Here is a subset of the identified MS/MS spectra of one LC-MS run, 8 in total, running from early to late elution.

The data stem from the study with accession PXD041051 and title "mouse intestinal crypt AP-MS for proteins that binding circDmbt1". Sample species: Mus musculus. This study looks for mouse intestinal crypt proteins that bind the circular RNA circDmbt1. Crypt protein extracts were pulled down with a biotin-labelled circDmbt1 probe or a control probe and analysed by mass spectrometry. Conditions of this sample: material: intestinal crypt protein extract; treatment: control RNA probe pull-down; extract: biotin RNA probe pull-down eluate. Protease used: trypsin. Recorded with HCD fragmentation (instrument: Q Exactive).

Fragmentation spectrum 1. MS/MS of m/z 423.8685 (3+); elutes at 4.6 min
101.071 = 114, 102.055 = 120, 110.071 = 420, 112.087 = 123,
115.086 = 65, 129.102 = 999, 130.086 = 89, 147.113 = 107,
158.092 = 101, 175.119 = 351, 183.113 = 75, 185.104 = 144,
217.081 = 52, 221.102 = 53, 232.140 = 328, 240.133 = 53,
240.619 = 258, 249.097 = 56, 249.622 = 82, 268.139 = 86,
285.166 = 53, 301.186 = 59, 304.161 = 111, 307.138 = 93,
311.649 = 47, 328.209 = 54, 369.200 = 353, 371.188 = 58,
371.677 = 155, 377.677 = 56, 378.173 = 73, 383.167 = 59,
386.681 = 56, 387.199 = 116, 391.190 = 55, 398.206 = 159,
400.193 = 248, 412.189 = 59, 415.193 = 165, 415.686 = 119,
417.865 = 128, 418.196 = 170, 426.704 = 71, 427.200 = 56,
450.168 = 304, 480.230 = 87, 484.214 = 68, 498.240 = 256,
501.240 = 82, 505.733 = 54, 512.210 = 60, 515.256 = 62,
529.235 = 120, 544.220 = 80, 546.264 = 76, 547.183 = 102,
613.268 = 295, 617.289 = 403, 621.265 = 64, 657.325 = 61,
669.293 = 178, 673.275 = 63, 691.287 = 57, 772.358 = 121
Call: QRDEKDEHGR - confident, 99%
Measured neutral mass: 1268.584 Da
Peak identities: y1 (175.119) | y2 (232.140) | y3 (369.200) | y3 2+ (185.104) | y4 (498.240) | y4 2+ (249.622) | y5 (613.268) | y5 2+ (307.138) | y6 2+ (371.188) | b2 (285.166) | b3 (400.193) | b4 (529.235) | b5 (657.325) | b6 (772.358) | b6 2+ (386.681) | y1-NH3 (158.092) | y4-H2O (480.230) | y4-H2O 2+ (240.619) | y7-H2O 2+ (426.704) | y8-H2O 2+ (484.214) | b2-NH3 (268.139) | b3-NH3 (383.167) | b4-NH3 (512.210) | b6-H2O 2+ (377.677) | b6-NH3 2+ (378.173) | a1 (101.071) | a4 (501.240) | precursor-H2O 3+ (417.865) | precursor-NH3 3+ (418.196) | immonium E (102.055) | immonium H (110.071) | immonium R-NH3 (112.087)

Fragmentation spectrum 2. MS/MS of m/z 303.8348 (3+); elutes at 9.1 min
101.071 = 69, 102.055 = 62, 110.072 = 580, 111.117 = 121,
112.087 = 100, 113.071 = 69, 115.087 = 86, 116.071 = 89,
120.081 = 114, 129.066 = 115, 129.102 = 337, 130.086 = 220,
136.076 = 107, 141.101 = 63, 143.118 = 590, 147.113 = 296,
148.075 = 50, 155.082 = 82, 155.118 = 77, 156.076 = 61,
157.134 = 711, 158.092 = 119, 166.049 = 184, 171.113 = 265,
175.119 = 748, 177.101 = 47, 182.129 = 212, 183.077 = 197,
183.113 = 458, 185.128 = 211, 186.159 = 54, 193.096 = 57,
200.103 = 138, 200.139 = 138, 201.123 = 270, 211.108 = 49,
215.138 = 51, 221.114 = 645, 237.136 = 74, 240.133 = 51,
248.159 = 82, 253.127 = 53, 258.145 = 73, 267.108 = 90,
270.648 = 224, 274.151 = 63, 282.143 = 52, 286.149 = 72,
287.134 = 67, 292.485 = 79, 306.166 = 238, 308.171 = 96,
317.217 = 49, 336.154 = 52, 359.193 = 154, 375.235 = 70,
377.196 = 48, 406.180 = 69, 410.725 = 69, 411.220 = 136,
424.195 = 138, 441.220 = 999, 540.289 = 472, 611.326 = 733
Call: AQVAVHER - confident, 99%
Measured neutral mass: 908.483 Da
Peak identities: y1 (175.119) | y3 (441.220) | y3 2+ (221.114) | y4 (540.289) | y4 2+ (270.648) | y5 (611.326) | y5 2+ (306.166) | b2 (200.103) | y1-NH3 (158.092) | y2-H2O (286.149) | y2-NH3 (287.134) | y3-NH3 (424.195) | y7-H2O 2+ (410.725) | y7-NH3 2+ (411.220) | b2-NH3 (183.077) | b3-NH3 (282.143) | int VA-CO (143.118) | int VA (171.113) | int VH (237.136) | int HE (267.108) | int AVH (308.171) | immonium Q (101.071) | immonium E (102.055) | immonium H (110.072) | immonium R-NH3 (112.087)

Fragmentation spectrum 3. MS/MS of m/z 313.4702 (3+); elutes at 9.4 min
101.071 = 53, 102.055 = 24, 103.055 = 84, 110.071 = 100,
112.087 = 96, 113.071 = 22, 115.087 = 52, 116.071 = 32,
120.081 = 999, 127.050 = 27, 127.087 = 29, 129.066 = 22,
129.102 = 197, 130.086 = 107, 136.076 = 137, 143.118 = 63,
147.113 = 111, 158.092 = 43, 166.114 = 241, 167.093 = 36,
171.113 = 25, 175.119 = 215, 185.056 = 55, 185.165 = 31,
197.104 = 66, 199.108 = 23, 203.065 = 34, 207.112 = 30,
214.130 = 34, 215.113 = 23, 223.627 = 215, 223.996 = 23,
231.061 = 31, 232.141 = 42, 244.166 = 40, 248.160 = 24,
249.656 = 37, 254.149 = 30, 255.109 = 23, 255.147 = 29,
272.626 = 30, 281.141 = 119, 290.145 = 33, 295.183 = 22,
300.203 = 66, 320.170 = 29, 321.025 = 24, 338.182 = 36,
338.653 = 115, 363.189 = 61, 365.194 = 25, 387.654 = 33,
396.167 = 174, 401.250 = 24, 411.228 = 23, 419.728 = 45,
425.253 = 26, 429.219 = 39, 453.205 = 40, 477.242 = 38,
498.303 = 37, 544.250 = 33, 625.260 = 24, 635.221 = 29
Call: FDDDDRR - confident, 99%
Measured neutral mass: 937.389 Da
Peak identities: y1 (175.119) | y2 2+ (166.114) | y3 2+ (223.627) | y4 2+ (281.141) | y5 2+ (338.653) | y6 2+ (396.167) | y1-NH3 (158.092) | y3-NH3 (429.219) | y3-NH3 2+ (215.113) | y4-NH3 (544.250) | y4-NH3 2+ (272.626) | y6-NH3 2+ (387.654) | int DD-CO (203.065) | int DD (231.061) | immonium R-NH3 (112.087) | immonium F (120.081)

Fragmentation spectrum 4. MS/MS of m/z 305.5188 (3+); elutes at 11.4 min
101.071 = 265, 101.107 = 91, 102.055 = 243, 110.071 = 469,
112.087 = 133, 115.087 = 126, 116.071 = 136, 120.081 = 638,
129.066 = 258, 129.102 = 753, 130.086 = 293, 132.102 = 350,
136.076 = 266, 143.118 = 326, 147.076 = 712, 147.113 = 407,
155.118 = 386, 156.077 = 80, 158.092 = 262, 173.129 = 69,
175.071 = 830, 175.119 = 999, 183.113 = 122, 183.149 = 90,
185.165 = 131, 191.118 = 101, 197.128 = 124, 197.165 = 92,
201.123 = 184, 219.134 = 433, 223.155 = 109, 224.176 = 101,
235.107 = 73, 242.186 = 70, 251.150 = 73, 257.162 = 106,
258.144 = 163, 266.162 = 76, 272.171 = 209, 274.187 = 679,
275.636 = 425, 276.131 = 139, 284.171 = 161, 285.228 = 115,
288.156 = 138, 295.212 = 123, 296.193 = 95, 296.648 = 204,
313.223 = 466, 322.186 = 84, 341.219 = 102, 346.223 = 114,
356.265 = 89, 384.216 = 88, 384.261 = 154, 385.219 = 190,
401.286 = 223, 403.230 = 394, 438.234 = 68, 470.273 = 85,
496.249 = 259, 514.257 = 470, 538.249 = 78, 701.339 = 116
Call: KLAAQEVR - confident, 99%
Measured neutral mass: 913.535 Da
Peak identities: y1 (175.119) | y2 (274.187) | y3 (403.230) | b2 (242.186) | b3 (313.223) | b4 (384.261) | y1-NH3 (158.092) | y2-NH3 (257.162) | y3-H2O (385.219) | y4-NH3 (514.257) | b2-H2O (224.176) | b3-H2O (295.212) | b3-NH3 (296.193) | a1 (101.107) | a3 (285.228) | a4 (356.265) | immonium Q (101.071) | immonium E (102.055) | immonium R-NH3 (112.087)

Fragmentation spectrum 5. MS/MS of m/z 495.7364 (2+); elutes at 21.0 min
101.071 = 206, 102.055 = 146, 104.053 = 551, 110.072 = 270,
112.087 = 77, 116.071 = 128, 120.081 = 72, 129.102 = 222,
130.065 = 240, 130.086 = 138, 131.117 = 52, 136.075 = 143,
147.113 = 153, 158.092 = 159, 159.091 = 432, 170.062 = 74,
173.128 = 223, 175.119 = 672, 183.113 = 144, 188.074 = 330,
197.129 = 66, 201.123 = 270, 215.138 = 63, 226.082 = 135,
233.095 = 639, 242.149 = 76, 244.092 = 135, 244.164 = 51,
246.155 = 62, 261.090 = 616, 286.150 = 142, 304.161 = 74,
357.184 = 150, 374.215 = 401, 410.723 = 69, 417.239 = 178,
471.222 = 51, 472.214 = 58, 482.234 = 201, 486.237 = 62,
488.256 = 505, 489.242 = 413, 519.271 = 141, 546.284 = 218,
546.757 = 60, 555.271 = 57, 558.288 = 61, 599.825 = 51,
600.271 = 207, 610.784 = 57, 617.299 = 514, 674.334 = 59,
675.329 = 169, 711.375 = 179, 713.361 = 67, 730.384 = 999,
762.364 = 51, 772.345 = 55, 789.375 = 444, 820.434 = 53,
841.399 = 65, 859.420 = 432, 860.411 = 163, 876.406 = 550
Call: MELQDQAR - confident, 99%
Measured neutral mass: 989.458 Da
Peak identities: y1 (175.119) | y2 (246.155) | y3 (374.215) | y4 (489.242) | y5 (617.299) | y6 (730.384) | y7 (859.420) | b2 (261.090) | y1-NH3 (158.092) | y3-NH3 (357.184) | y4-NH3 (472.214) | y5-NH3 (600.271) | y6-NH3 (713.361) | a2 (233.095) | int LQ (242.149) | int QD (244.092) | immonium Q (101.071) | immonium E (102.055) | immonium M (104.053) | immonium R-NH3 (112.087)

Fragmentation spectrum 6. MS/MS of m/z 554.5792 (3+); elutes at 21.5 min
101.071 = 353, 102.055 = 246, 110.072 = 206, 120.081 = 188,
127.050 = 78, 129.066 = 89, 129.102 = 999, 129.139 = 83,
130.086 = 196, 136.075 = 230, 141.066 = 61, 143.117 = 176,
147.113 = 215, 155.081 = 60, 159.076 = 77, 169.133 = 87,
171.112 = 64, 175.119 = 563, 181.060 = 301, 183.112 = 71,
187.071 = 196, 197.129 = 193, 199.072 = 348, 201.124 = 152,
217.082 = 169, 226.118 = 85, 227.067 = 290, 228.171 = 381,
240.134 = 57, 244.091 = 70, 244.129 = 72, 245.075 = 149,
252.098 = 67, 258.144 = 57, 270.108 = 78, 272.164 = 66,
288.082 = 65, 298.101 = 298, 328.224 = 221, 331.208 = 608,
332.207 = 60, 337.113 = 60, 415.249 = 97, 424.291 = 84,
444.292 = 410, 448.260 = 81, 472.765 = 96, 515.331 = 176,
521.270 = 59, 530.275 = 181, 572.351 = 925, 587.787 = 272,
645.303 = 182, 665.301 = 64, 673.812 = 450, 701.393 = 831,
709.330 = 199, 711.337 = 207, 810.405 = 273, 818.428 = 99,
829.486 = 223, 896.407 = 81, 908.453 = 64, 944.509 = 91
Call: EDAGDDDDKEGAIGVR - confident, 99%
Measured neutral mass: 1660.716 Da
Peak identities: y1 (175.119) | y3 (331.208) | y4 (444.292) | y5 (515.331) | y6 (572.351) | y7 (701.393) | y8 (829.486) | y8 2+ (415.249) | y9 (944.509) | y9 2+ (472.765) | y10 2+ (530.275) | y11 2+ (587.787) | y12 2+ (645.303) | y13 2+ (673.812) | y14 2+ (709.330) | b2 (245.075) | y10-H2O 2+ (521.270) | y13-NH3 2+ (665.301) | b2-H2O (227.067) | b3-H2O (298.101) | a1 (102.055) | a2 (217.082) | int AG-CO (101.071) | int AG (129.066) | int IG-CO (143.117) | int DA-CO (159.076) | int IG (171.112) | int DA (187.071) | int KE-H2O (240.134) | int DAG (244.091) | int DK (244.129) | int KE (258.144) | int GDD (288.082)

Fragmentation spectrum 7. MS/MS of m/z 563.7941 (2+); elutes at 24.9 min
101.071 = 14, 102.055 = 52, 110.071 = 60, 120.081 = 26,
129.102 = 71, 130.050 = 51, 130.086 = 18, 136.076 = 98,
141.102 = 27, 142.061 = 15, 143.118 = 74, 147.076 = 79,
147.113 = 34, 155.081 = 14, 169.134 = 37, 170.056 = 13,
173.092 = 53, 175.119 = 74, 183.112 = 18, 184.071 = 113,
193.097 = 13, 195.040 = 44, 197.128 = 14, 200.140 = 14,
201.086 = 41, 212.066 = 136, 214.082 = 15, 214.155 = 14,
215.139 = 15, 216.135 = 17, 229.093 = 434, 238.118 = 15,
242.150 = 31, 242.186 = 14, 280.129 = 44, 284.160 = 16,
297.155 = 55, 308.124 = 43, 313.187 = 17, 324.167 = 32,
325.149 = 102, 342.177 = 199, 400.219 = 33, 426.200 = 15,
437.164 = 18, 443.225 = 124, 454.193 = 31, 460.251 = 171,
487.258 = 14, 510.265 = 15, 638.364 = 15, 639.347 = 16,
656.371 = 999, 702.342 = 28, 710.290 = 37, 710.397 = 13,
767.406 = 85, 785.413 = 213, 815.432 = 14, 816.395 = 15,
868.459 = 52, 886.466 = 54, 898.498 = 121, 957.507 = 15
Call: NNLEPVPSTR - confident, 99%
Measured neutral mass: 1125.574 Da
Peak identities: y1 (175.119) | y4 (460.251) | y6 (656.371) | y7 (785.413) | y8 (898.498) | b2 (229.093) | b3 (342.177) | y4-NH3 (443.225) | y6-H2O (638.364) | y6-NH3 (639.347) | y7-H2O (767.406) | b2-NH3 (212.066) | b3-H2O (324.167) | b3-NH3 (325.149) | b4-NH3 (454.193) | int PV-CO (169.134) | int PV (197.128) | int VPS (284.160) | immonium E (102.055)

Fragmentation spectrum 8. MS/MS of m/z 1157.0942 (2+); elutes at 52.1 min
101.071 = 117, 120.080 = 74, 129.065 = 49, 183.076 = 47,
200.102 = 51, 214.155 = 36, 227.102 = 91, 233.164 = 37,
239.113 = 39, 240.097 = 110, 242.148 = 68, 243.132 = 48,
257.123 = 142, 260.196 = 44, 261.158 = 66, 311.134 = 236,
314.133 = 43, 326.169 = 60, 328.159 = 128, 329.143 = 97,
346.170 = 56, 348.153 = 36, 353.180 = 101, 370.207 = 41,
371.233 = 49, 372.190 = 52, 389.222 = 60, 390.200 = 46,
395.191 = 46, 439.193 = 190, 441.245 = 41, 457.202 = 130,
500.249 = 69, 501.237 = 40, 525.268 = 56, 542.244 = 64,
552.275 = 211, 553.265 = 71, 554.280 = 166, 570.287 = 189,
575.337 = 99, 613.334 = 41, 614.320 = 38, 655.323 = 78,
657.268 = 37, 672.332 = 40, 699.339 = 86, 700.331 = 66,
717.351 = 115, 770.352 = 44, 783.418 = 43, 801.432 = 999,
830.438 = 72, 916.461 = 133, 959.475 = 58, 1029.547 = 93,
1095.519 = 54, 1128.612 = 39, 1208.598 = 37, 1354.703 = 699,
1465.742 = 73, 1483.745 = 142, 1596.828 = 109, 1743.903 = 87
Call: EAQQLFLEPEVLDPESVELK - confident, 99%
Measured neutral mass: 2312.174 Da
Peak identities: y2 (260.196) | y5 (575.337) | y7 (801.432) | y8 (916.461) | y9 (1029.547) | y10 (1128.612) | y12 (1354.703) | y13 (1483.745) | y14 (1596.828) | y15 (1743.903) | b3 (329.143) | b4 (457.202) | b5 (570.287) | b6 (717.351) | b7 (830.438) | b8 (959.475) | y7-H2O (783.418) | y13-H2O (1465.742) | b2-H2O (183.076) | b3-H2O (311.134) | b4-H2O (439.193) | b5-H2O (552.275) | b6-H2O (699.339) | b6-NH3 (700.331) | int AQ (200.102) | int QL-CO (214.155) | int EP (227.102) | int LF-CO (233.164) | int QL (242.148) | int LE (243.132) | int QQ (257.123) | int LF (261.158) | int PES (314.133) | int PEV (326.169) | int AQQ (328.159) | int QQL (370.207) | int FLE-H2O (372.190) | int FLE (390.200) | int AQQL (441.245) | int PESVE (542.244) | int PEVLD (554.280) | int PESVEL (655.323) | immonium Q (101.071) | immonium F (120.080)